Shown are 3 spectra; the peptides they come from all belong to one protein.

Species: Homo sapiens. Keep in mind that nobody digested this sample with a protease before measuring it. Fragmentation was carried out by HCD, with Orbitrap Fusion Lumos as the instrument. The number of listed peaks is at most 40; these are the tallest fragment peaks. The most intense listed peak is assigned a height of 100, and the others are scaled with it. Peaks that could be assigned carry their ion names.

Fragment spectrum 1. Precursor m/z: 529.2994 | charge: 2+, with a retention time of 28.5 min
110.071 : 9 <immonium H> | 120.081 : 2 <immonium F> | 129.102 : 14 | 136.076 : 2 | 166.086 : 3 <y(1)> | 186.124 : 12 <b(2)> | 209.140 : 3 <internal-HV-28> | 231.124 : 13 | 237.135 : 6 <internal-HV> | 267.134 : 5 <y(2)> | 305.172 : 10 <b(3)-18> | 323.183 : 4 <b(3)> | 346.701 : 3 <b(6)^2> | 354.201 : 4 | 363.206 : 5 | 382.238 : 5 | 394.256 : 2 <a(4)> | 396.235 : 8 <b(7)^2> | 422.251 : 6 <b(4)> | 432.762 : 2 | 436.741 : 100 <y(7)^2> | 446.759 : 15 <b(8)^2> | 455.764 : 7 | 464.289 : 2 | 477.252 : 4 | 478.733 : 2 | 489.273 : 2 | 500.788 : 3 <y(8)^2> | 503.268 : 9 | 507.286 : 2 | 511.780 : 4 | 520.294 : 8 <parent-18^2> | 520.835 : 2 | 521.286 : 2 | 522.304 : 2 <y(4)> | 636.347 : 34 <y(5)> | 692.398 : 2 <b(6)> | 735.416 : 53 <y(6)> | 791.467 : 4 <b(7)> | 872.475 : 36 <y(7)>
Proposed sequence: GKHVNRVTF - confident

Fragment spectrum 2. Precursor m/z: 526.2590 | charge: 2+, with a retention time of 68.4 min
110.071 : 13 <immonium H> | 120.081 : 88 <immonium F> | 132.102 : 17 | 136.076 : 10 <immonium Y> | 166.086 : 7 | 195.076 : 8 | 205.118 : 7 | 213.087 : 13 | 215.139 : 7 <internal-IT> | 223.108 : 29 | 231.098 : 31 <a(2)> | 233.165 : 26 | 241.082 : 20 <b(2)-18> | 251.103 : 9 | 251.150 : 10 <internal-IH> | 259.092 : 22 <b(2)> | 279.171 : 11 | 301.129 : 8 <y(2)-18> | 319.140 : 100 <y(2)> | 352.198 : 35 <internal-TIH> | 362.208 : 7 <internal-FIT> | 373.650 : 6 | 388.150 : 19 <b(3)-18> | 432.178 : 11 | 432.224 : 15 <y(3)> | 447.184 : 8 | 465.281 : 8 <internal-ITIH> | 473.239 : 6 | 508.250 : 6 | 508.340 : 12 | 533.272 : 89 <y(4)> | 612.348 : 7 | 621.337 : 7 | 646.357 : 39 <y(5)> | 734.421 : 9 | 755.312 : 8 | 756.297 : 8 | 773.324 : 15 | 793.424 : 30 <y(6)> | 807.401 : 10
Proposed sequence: EEFITIHY - confident

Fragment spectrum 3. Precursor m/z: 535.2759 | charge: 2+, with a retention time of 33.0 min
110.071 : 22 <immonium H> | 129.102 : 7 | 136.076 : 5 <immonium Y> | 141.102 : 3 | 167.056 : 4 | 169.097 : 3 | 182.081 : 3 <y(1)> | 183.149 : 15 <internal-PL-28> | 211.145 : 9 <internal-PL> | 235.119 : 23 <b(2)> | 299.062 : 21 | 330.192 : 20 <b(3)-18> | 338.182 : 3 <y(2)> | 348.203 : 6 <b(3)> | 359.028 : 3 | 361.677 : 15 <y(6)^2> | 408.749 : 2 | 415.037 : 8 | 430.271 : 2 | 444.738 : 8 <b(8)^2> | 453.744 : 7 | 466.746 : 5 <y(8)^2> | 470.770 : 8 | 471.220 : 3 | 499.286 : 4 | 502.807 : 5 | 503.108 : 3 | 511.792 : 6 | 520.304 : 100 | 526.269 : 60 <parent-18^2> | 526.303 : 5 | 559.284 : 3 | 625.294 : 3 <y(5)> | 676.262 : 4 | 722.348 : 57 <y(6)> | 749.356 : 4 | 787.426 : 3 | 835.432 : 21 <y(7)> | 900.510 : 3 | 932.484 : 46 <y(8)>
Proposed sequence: HPLPSAERY - confident

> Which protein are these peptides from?
Corticotropin-releasing factor-binding protein (CRHBP, P24387).

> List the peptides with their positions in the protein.
EEFITIHY (90-97), HPLPSAERY (129-137), GKHVNRVTF (288-296).

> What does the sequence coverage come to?
Coverage: 26 of 322 residues, 8%.